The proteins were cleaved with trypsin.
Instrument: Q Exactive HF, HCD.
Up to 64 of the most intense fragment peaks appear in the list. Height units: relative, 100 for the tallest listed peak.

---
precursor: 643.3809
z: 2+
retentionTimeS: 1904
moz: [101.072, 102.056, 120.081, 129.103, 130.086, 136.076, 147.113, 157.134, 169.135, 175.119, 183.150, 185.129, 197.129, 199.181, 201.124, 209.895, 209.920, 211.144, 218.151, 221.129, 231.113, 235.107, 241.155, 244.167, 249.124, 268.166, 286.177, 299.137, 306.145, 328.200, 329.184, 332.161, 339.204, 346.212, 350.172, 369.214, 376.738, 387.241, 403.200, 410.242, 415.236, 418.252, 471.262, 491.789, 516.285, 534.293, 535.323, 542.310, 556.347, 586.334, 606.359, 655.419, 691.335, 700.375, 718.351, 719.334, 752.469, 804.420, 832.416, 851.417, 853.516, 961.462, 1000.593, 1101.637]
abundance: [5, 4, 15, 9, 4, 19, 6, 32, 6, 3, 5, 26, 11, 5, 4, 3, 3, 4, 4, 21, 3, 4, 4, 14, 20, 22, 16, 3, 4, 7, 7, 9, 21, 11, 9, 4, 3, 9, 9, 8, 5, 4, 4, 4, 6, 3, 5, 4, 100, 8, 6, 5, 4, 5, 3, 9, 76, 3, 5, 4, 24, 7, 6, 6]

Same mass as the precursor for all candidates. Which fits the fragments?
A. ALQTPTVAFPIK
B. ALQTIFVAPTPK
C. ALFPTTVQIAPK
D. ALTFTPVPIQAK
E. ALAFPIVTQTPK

The answer is D. Totals of matched b and y ions: 3 for A, 4 for B, 6 for C, 13 for D and 4 for E.

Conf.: 99%
Ion assignments: 147.113 -> y1; 218.151 -> y2; 346.212 -> y3; 556.347 -> y5; 655.419 -> y6; 752.469 -> y7; 376.738 -> y7^2; 853.516 -> y8; 1000.593 -> y9; 1101.637 -> y10; 185.129 -> b2; 286.177 -> b3; 534.293 -> b5; 129.103 -> y1-H2O; 130.086 -> y1-NH3; 201.124 -> y2-NH3; 328.200 -> y3-H2O; 329.184 -> y3-NH3; 418.252 -> y8-H2O^2; 491.789 -> y9-H2O^2; 268.166 -> b3-H2O; 415.236 -> b4-H2O; 516.285 -> b5-H2O; 157.134 -> a2; 169.135 -> int(PV-CO); 183.150 -> int(PI-CO); 197.129 -> int(PV); 211.144 -> int(PI); 221.129 -> int(TF-CO); 231.113 -> int(TF-H2O); 249.124 -> int(TF); 332.161 -> int(TFT-H2O); 339.204 -> int(PIQ); 350.172 -> int(TFT); 410.242 -> int(PIQA); 535.323 -> int(PVPIQ); 606.359 -> int(PVPIQA); 101.072 -> imm Q; 120.081 -> imm F